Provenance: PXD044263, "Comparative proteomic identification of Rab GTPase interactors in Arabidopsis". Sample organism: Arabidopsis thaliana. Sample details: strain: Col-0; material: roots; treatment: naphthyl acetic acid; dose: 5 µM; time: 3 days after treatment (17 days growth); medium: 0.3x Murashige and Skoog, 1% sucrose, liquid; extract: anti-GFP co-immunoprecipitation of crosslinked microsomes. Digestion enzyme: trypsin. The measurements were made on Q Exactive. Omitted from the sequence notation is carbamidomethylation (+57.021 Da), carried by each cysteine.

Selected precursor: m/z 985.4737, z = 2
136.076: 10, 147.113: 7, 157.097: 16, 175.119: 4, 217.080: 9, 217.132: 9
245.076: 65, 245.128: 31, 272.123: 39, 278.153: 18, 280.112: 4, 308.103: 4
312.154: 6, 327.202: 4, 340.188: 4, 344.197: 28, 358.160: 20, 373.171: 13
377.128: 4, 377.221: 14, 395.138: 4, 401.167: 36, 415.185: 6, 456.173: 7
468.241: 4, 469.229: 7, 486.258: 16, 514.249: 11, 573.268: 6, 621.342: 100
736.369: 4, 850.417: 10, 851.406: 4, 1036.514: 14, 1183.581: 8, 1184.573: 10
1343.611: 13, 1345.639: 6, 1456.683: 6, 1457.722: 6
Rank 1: GVDEIICFSVNDPFVMK
Posterior probability: 99%
Runners-up: none close
PTMs: only the fixed ones
Formula: C88H136N20O27S2
Calculated mass: 1968.9325 Da
Mass error: +0.2 ppm
Bonds covered: 13 of 16
Source protein: Peroxiredoxin-2B (PRXIIB, Q9XEX2)
Protein's organism: Arabidopsis thaliana
Precursor neutral mass: 1968.933 Da
Annotated peaks: [(147.113, "y1"), (157.097, "b2"), (217.080, "int DE-CO"), (217.132, "int PF-CO"), (245.076, "int DE"), (245.128, "int PF"), (272.123, "b3"), (278.153, "y2"), (344.197, "int PFV"), (358.160, "int DEI"), (373.171, "a4"), (377.128, "int CFS-H2O"), (377.221, "y3"), (395.138, "int CFS"), (401.167, "b4"), (486.258, "a5"), (514.249, "b5"), (621.342, "y5"), (736.369, "y6"), (850.417, "y7"), (1036.514, "y9"), (1183.581, "y10"), (1343.611, "y11"), (1456.683, "y12")]